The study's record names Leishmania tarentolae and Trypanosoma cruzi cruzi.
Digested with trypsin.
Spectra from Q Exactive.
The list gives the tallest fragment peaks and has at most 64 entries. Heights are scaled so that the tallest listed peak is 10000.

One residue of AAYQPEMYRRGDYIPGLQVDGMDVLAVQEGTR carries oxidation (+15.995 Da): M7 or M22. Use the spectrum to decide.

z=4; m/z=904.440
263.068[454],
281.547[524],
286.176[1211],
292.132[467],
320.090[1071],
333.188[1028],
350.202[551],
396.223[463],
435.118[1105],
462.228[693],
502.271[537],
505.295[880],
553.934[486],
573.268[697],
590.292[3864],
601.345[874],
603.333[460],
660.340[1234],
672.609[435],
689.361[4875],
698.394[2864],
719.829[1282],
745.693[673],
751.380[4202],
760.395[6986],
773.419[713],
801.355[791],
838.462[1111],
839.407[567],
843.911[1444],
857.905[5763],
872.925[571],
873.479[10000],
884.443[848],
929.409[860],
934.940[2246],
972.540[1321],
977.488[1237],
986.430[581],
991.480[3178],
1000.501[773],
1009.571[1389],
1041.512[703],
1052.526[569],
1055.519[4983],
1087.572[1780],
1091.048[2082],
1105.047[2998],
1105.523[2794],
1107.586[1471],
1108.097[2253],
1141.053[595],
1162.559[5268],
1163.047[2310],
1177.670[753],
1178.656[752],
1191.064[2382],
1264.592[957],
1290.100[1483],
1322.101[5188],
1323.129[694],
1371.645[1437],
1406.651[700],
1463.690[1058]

Site: M22. Peptide: AAYQPEMYRRGDYIPGLQVDGM(ox)DVLAVQEGTR. The ion evidence from b14^2 at 857.905, b18^2 at 1055.519 and b20^2 at 1162.559 matches a modified M22 and not a modification on M7.

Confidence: 99%
Ions assigned: 333.19 -> y3; 462.23 -> y4; 590.29 -> y5; 689.36 -> y6; 760.40 -> y7; 873.48 -> y8; 972.54 -> y9; 1087.57 -> y10; 1406.65 -> y13; 719.83 -> b12^2; 801.36 -> b13^2; 857.91 -> b14^2; 934.94 -> b16^2; 991.48 -> b17^2; 1055.52 -> b18^2; 1105.05 -> b19^2; 1162.56 -> b20^2; 1191.06 -> b21^2; 1264.59 -> b22^2; 1322.10 -> b23^2; 1371.65 -> b24^2; 1463.69 -> b26^2; 573.27 -> y5-NH3; 263.07 -> M(ox)D internal; 320.09 -> DGM(ox) internal; 396.22 -> PGLQ internal; 435.12 -> DGM(ox)D internal